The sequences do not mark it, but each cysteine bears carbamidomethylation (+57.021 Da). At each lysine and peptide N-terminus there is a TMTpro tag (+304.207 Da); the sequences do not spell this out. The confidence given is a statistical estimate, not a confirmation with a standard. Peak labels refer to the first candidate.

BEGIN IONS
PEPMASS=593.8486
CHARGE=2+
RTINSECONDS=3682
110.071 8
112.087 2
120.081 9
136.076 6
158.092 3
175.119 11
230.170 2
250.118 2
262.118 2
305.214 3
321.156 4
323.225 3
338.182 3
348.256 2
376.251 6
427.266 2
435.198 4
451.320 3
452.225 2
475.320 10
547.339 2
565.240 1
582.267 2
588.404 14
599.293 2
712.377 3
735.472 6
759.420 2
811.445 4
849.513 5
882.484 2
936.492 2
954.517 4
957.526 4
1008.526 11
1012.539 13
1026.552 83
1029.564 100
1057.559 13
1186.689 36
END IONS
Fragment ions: 175.119 (y1+), 338.182 (y2+), 452.225 (y3+), 599.293 (y4+), 712.377 (y5+), 811.445 (y6+), 376.251 (b1+), 475.320 (b2+), 588.404 (b3+), 735.472 (b4+), 849.513 (b5+), 158.092 (y1-NH3+), 321.156 (y2-NH3+), 435.198 (y3-NH3+), 582.267 (y4-NH3+), 348.256 (a1+), 1186.689 (p+), 112.087 (imm(R-NH3)), 120.081 (imm(F)), 136.076 (imm(Y)), 305.214 (intact tag)
Proposed peptide: AVLFNYR (99%)
Modifications: only the fixed ones
Explained intensity: 35%
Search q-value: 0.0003
Protein's organism: Rattus norvegicus
Precursor neutral mass: 1185.683 Da
Order taken from the database: none

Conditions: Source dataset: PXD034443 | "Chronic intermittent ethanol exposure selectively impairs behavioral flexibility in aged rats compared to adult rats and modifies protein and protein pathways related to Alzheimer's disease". The sample derives from Rattus norvegicus. The sample: material: hippocampus; time: aged (70 weeks old at start); tmt mix: ethanol gavage and water gavage rats; fraction: 18. Digestion protease: trypsin. Instrument | Q Exactive HF.